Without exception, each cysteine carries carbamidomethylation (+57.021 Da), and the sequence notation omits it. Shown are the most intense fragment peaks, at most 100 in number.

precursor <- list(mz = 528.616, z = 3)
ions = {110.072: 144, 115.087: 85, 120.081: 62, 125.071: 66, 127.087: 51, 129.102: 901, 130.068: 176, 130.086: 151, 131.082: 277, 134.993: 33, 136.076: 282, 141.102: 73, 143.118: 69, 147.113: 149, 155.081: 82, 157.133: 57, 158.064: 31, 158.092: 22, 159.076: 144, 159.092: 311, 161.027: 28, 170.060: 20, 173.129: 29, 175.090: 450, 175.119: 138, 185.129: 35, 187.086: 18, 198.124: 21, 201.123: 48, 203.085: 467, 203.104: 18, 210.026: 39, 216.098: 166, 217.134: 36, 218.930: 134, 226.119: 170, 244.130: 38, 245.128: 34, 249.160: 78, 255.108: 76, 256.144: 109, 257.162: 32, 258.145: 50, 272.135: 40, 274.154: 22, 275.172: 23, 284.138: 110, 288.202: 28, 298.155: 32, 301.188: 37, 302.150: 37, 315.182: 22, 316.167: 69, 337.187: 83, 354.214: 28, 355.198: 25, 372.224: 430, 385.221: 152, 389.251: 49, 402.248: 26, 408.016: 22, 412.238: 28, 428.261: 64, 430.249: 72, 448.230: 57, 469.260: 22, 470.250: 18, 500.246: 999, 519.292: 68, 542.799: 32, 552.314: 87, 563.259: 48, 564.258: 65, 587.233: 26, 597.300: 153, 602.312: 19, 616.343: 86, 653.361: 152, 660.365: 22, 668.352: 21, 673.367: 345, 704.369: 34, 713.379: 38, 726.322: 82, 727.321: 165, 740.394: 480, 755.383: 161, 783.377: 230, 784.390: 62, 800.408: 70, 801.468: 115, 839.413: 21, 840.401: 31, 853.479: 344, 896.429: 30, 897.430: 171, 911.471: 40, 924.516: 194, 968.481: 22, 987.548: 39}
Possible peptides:
#1 DRLDPWKGPFPQK [99%]
PTMs: none | Calculated mass: 1582.8256 Da | Intensity explained: 43% | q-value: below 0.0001 | Protein: Rhodanese domain-containing protein (LtaPh_3035700, A0A640KTV9) | Location: 181-193 | Neutral mass: 1582.826 Da
Explained peaks:
- 147.113: y1 +K
- 275.172: y2 +Q
- 372.224: y3 +P
- 519.292: y4 +F
- 616.343: y5 +P
- 673.367: y6 +G
- 337.187: y6(2+)
- 801.468: y7 +K
- 987.548: y8 +W
- 542.799: y9(2+) +P
- 272.135: b2 +DR
- 385.221: b3 +L
- 500.246: b4 +D
- 597.300: b5 +P
- 783.377: b6 +W
- 911.471: b7 +K
- 129.102: y1-H2O
- 130.086: y1-NH3
- 257.162: y2-H2O
- 258.145: y2-NH3
- 354.214: y3-H2O
- 355.198: y3-NH3
- 255.108: b2-NH3
- 755.383: a6
- 302.150: int. GPF
- 412.238: int. PWK
- 713.379: int. PWKGPF
- 120.081: imm F
- 159.092: imm W
Likely interfering peptide: MALSTYTLR, 2+, precursor 528.28. Ions: y1 175.119, b2 203.085, y2 288.202, b3 316.167, y3 389.251, y4 552.314, y5 653.361, y6 740.394, y7 853.479, y8 924.516

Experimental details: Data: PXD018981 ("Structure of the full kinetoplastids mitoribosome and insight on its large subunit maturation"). The study covers Leishmania tarentolae and Trypanosoma cruzi cruzi. Proteins were subjected to digestion with trypsin. Instrument: Q Exactive, HCD.